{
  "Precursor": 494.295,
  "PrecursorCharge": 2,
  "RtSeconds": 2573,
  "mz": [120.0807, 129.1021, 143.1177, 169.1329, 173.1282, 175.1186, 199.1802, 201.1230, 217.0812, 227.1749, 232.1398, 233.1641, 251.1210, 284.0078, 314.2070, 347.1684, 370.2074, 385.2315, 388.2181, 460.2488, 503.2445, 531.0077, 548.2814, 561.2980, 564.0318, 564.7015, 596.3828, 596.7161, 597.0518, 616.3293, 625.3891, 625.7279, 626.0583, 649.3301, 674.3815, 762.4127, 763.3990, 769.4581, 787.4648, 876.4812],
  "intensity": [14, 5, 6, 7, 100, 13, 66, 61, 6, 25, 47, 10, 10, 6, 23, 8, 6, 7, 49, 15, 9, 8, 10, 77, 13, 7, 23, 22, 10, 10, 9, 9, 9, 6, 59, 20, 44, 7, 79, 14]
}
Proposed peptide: SILLTLDGR
Probability correct: 0.99
Competing matches: none found
Modifications: none; Share of listed intensity explained: 63%; Cleavages seen: 7 of 8; Protein: Serine/threonine-protein kinase PAK 6 (PAK6, Q9NQU5); Protein positions: 531-539; Species: Homo sapiens; Observed mass: 986.575 Da; Order not fixed by the main ion series: S1-I2
Marked peaks:
175.1186: y1
232.1398: y2
347.1684: y3
460.2488: y4
561.2980: y5
674.3815: y6
787.4648: y7
201.1230: b2
314.2070: b3
769.4581: y7-H2O
385.2315: y7-H2O(2+)
173.1282: a2
199.1802: IL-CO internal
227.1749: IL internal

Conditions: Species sampled: Homo sapiens. The spectra were recorded with HCD fragmentation.